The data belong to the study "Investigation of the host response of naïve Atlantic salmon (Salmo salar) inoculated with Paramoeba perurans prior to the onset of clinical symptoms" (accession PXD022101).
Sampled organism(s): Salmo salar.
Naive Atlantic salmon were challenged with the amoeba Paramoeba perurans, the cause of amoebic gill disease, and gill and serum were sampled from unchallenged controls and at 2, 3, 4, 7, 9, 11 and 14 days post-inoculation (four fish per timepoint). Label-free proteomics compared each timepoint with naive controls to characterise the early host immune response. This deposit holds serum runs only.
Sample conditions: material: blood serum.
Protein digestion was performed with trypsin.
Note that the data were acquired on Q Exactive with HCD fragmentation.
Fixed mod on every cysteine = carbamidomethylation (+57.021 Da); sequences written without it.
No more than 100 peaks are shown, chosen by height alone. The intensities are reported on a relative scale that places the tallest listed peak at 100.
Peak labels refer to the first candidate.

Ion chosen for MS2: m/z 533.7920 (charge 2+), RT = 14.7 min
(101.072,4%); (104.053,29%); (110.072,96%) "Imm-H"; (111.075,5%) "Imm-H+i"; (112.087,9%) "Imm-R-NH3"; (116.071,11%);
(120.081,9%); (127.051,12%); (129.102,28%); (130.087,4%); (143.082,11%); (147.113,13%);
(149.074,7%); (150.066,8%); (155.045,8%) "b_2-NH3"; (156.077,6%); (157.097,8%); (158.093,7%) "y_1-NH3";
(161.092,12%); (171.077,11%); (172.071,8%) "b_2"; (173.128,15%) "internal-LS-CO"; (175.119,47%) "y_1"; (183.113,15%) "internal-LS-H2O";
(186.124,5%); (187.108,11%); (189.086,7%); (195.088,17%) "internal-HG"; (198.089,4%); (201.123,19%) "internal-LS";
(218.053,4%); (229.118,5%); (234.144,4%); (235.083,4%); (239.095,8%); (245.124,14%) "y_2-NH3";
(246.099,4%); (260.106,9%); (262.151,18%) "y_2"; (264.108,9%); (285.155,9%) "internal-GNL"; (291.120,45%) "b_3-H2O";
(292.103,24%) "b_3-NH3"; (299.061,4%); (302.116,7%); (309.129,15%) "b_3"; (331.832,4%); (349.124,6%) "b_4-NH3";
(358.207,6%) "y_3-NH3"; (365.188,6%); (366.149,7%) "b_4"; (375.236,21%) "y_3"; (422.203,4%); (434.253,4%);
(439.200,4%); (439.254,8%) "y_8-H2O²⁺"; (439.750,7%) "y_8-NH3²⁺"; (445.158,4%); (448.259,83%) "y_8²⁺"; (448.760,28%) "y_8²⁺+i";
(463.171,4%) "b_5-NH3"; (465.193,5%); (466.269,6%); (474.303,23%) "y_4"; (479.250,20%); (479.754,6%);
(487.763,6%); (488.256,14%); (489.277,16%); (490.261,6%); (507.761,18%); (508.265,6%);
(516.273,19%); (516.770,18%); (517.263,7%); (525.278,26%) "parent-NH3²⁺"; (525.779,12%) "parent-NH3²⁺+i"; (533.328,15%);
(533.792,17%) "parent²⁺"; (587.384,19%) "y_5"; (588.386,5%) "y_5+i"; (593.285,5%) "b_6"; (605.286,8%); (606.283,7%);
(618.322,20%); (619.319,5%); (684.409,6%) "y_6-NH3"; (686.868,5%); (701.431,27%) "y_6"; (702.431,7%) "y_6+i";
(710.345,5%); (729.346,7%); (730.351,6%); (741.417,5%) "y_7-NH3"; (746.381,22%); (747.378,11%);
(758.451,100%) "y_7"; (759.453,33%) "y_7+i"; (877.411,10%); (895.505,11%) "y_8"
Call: GNHGNLVLSR (high)
Modified residues: none
Molecular formula: C44H75N17O14
Calculated mass: 1065.5679 Da
Intensity explained: 60%
Bond coverage: 8 of 9
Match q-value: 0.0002
Source protein: Olfactomedin-4 (si:ch211-194m7.8, A0A1S3KM81)
Neutral mass: 1065.569 Da
Residues the ladder does not order: G1-N2